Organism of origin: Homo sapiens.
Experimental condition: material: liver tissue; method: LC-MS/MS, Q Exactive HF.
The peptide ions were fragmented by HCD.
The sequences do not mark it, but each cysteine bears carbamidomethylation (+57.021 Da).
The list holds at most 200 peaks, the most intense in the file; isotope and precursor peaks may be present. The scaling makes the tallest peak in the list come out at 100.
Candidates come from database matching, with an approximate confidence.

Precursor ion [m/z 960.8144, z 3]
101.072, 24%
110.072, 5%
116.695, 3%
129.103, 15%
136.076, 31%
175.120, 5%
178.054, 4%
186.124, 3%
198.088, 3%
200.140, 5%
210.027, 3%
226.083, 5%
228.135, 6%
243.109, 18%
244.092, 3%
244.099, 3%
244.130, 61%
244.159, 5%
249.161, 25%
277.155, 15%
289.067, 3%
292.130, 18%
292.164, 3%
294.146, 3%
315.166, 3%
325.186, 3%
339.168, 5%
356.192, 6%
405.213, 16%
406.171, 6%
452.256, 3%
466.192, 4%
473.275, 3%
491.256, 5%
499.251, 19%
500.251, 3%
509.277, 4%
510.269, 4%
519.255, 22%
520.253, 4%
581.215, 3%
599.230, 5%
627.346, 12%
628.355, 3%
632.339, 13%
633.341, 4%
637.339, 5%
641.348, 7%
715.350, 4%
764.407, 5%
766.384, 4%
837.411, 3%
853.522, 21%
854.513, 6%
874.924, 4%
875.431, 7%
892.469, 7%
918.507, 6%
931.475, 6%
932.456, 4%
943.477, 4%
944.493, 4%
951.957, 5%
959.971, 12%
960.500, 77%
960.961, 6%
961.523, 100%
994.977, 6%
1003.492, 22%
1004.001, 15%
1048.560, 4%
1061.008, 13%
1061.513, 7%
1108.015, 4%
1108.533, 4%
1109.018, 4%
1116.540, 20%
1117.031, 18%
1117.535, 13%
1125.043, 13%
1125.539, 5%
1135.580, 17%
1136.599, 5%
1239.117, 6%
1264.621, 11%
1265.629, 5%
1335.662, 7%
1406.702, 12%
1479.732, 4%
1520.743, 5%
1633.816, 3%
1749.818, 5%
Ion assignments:
mz,ion
244.130,y(2)
315.166,y(3)
499.251,y(5)
627.346,y(6)
764.407,y(7)
892.469,y(8)
1048.560,y(10)
1135.580,y(11)
1264.621,y(12)
1335.662,y(13)
1406.702,y(14)
1520.743,y(15)
1633.816,y(16)
874.924,y(17)++
931.475,y(18)++
1003.492,y(20)++
1061.008,y(21)++
1125.043,y(22)++
277.155,b(2)
405.213,b(3)
519.255,b(4)
632.339,b(5)
875.431,b(7)
932.456,b(8)
994.977,y(20)-NH3++
1116.540,y(22)-NH3++
249.161,a(2)
200.140,internal NI-CO
228.135,internal NI
243.109,internal QN
244.092,internal QD
292.130,internal YQ
356.192,internal QNI
406.171,internal YQN
101.072,immonium Q
110.072,immonium H
136.076,immonium Y
500.251,y(5) M+1
628.355,y(6) M+1
633.341,b(5) M+1
1004.001,y(20)++ M+1
1061.513,y(21)++ M+1
1117.031,y(22)-NH3++ M+1
1117.535,y(22)-NH3++ M+2
1125.539,y(22)++ M+1
1265.629,y(12) M+1
Interpretation: IYQNIQDGSLDLNAAESGVQHKPSAPQ
Confidence: 90%
Not ruled out: none in contention
Formula: C123H194N36O44; Calculated mass: 2879.4050 Da; Mass error: +5.7 ppm; Matched intensity: 58%; Backbone bonds with an ion: 22 of 26; Protein match: Ras-related protein Rab-14 (RAB14, P61106); Location: 172-198; Taxon: Homo sapiens; Precursor neutral mass: 2879.421 Da